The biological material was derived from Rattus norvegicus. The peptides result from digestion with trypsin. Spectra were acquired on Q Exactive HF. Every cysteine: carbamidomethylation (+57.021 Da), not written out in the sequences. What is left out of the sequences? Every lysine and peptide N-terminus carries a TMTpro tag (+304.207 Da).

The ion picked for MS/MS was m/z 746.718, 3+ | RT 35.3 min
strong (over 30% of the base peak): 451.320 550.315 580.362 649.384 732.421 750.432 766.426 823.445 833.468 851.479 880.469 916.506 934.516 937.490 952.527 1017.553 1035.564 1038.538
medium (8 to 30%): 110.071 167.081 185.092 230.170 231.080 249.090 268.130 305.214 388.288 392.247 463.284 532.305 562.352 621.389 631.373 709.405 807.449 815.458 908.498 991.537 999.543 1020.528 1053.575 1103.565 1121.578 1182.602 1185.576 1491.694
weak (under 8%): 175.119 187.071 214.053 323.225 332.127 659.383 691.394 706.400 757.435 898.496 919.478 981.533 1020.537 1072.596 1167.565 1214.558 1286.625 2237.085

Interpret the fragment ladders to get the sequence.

Precursor (3+) at m/z 746.718: neutral mass 2237.132 Da.

y-ion series, C-terminus onward, starting at 19.018 (water plus a proton):
y1 451.320: +432.302 = K(+304.21)
y2 580.362: +129.042 = E
y3 709.405: +129.043 = E
y4 766.426: +57.021 = G
y5 823.445: +57.019 = G
y6 880.469: +57.024 = G
y7 937.490: +57.021 = G
y8 1038.538: +101.048 = T
y9 1185.576: +147.038 = M(+15.99)
y10 1286.625: +101.049 = T
Last y ion to MH+: 951.51 = an unresolved gap

In the b series, reading runs from the N-terminus and begins at a proton (1.007):
b1 392.247: +391.240 = S with the terminal +304.21
b2 463.284: +71.037 = A
b3 550.315: +87.031 = S
b4 649.384: +99.069 = V
b5 750.432: +101.048 = T
b6 851.479: +101.047 = T
b7 952.527: +101.048 = T
b8 1053.575: +101.048 = T

This spectrum was matched to SASVTTTTM[Oxidation]TGGGGEEK, which has a computed mass of 2237.134 Da.

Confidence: 0.99
Peak identities: 750.43 (b5); 937.49 (y7); 649.38 (b4); 833.47 (b6-H2O); 580.36 (y2); 451.32 (y1); 1035.56 (b8-H2O); 1038.54 (y8); 880.47 (y6); 934.52 (b7-H2O); 823.45 (y5); 766.43 (y4); 550.32 (b3); 732.42 (b5-H2O); 851.48 (b6); 952.53 (b7); 709.41 (y3); 631.37 (b4-H2O); 249.09 (int(TM[Oxidation])); 1053.58 (b8); 621.39 (a4); 463.28 (b2); 1121.58 (y9-CH4SO); 305.21 (cleaved tag); 532.31 (b3-H2O); 562.35 (y2-H2O); 1020.53 (y8-H2O); 392.25 (b1); 1182.60 (b9-H2O); 231.08 (int(TM[Oxidation]-H2O)); 1185.58 (y9); 1167.57 (y9-H2O); 919.48 (y7-H2O); 187.07 (int(GE)); 691.39 (y3-H2O); 1286.63 (y10)